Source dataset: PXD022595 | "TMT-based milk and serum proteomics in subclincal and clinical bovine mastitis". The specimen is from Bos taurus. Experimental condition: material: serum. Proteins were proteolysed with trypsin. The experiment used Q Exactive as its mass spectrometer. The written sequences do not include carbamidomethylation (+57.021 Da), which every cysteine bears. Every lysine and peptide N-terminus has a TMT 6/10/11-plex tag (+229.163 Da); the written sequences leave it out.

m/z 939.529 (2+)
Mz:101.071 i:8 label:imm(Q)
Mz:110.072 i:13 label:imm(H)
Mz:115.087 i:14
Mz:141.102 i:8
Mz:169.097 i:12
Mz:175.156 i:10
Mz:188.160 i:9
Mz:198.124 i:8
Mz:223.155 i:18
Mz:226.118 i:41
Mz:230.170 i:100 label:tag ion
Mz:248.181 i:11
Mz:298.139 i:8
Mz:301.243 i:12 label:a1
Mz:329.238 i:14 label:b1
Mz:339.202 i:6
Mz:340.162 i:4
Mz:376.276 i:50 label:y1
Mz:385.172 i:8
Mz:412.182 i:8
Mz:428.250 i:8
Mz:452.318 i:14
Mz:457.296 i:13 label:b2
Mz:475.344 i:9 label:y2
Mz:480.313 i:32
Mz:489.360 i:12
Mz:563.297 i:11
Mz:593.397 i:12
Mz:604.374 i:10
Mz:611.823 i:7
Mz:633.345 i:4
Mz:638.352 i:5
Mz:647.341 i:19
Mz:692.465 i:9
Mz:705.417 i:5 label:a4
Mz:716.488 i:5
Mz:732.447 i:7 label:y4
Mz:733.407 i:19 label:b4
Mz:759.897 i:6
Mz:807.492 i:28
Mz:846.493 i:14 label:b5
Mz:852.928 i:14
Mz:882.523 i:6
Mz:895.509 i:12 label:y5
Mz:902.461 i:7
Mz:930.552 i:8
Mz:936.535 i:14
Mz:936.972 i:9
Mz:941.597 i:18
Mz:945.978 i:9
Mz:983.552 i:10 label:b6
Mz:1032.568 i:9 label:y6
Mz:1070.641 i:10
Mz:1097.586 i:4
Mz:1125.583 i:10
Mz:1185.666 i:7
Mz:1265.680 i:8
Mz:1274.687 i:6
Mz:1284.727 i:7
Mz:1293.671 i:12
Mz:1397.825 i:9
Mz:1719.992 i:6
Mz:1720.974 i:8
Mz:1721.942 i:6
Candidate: VQFELHYQEVK, confident
Mods: only the fixed ones
Chemical formula: C82[13C]8H138N18[15N]2O23
Bonds covered: 8 of 10
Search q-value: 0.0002